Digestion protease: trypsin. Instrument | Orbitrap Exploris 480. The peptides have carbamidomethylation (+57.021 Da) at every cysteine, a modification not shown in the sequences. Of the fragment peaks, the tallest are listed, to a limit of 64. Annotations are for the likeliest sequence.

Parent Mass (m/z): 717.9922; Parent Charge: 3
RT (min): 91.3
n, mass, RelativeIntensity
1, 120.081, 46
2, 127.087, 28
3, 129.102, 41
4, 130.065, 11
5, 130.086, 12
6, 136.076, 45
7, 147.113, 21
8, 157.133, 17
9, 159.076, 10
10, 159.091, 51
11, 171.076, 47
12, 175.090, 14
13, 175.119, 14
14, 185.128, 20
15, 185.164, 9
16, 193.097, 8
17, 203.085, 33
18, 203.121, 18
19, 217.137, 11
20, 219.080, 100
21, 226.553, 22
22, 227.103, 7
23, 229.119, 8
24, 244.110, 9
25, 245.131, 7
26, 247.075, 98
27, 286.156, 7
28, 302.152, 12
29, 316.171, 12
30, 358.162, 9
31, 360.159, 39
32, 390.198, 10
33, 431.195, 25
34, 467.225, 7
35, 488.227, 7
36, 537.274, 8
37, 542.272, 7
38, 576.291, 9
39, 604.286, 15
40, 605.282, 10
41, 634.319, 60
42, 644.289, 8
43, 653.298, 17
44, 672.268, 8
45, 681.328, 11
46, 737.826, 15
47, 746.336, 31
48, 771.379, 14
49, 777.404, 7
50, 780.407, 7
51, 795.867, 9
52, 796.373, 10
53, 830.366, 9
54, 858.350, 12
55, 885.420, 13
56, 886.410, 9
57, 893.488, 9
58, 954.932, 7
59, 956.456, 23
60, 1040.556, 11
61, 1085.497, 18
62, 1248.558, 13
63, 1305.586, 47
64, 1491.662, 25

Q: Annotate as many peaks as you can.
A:
147.113  y1
390.198  y3
634.319  y5
771.379  y6
885.420  y7
956.456  y8
1085.497  y9
1248.558  y10
1305.586  y11
653.298  y11++
1491.662  y12
746.336  y12++
795.867  y13++
247.075  b2
360.159  b3
431.195  b4
129.102  y1-H2O
130.086  y1-NH3
644.289  y11-H2O++
737.826  y12-NH3++
219.080  a2
157.133  IA-CO internal
175.090  AM-CO internal
185.128  IA internal
203.085  AM internal
217.137  MI-CO internal
244.110  WG internal
245.131  MI internal
286.156  VW internal
302.152  AMV internal
316.171  MIA internal
120.081  imm F
136.076  imm Y
159.091  imm W
796.373  y13++ M+1

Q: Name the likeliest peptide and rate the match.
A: DMIAMVWGYEANHPFNEK
Confidence: firm

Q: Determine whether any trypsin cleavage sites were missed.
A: There are none.

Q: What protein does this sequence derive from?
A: N-acetyl-beta-hexosaminidase (Ferpe_0259, H9UA62), residues 343 to 360.

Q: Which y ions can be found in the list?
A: y1, y3, y5, y6, y7, y8, y9, y10, y11, y12 and y13.